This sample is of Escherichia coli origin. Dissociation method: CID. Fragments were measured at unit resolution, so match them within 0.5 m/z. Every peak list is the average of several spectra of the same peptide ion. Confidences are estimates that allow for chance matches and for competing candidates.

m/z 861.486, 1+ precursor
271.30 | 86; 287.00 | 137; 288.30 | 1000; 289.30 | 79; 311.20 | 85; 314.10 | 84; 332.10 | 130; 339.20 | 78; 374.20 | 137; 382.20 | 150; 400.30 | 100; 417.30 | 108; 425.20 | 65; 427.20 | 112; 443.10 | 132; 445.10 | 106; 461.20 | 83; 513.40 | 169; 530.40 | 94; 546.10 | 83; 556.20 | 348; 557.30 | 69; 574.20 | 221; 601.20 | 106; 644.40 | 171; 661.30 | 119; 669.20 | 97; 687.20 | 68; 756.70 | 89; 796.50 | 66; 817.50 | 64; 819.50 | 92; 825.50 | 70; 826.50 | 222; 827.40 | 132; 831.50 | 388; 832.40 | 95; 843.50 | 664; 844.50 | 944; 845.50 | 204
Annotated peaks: 288.30: y2, 332.10: b3, 417.30: y3 or a4, 427.20: b4-H2O, 445.10: b4, 530.40: y4, 556.20: b5-H2O, 557.30: b5-H2O isotope, 574.20: b5, 661.30: y5, 669.20: b6-H2O, 843.50: parent-H2O, 844.50: parent-NH3
Putative IDs:
* SIMIEIR - confident
PTMs: none
Formula: C37H68N10O11S
Share of listed intensity explained: 55%
Bonds covered: 4 of 6
Protein: Succinate dehydrogenase flavoprotein subunit (sdhA, P0AC41)
Residues the ladder does not order: S1-I2, I6-R7